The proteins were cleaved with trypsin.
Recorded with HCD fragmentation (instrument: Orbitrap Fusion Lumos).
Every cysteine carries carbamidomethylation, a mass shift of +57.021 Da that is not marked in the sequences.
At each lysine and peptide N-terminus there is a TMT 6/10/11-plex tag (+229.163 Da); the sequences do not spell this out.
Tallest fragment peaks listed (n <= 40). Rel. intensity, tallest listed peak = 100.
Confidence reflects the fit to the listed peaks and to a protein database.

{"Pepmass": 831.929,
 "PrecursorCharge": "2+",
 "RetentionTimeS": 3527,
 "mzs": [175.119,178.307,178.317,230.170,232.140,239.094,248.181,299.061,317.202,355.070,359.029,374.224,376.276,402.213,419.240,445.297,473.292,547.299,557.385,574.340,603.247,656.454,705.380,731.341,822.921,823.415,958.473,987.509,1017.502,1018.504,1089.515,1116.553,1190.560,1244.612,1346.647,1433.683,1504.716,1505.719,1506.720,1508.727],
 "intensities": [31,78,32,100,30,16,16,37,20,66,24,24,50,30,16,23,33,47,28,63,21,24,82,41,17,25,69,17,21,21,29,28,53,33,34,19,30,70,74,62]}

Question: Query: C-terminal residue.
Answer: Arginine [R].

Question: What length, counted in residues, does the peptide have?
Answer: 13 residues long.

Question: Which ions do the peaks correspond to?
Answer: 230.17 -> whole tag; 705.38 -> b5; 958.47 -> y8; 574.34 -> b4; 1190.56 -> y10; 547.30 -> y4; 1346.65 -> y12; 473.29 -> b3; 1244.61 -> b10; 175.12 -> y1; 402.21 -> y3-17; 1089.52 -> y9; 1116.55 -> b9; 823.42 -> precursor-17^2; 374.22 -> b2; 445.30 -> a3; 317.20 -> b1; 822.92 -> precursor-18^2; 987.51 -> b8; 419.24 -> y3

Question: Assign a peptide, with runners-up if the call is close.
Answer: SGVTMPNAEQPFR
Match probability: 0.99

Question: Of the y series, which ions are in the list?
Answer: y1, y3, y4, y8, y9, y10 and y12.

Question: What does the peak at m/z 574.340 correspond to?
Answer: m/z 574.340: b4, the first 4 residues (SGVT), charge 1+.

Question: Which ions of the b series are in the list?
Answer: b1, b2, b3, b4, b5, b8, b9 and b10.

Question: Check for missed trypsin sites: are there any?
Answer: None were missed.